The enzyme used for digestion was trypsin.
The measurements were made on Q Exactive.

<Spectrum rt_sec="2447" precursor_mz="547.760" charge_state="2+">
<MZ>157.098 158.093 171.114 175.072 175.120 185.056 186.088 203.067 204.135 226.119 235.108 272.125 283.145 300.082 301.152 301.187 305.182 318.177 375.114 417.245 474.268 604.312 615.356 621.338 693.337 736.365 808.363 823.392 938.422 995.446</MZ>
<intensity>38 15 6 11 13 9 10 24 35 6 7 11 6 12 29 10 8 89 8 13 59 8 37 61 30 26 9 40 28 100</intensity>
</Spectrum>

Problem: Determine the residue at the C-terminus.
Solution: K, that is, lysine.

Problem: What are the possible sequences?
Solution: VGDSDFGVNGK
Chance of being right: 0.99

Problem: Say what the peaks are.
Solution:
157.10: b2
175.07: int DS-CO
185.06: int DS-H2O
203.07: int DS
204.14: y2
272.13: b3
301.15: y3-NH3
318.18: y3
375.11: int GDSD
417.25: y4
474.27: y5
604.31: y6-NH3
621.34: y6
736.37: y7
823.39: y8
938.42: y9
995.45: y10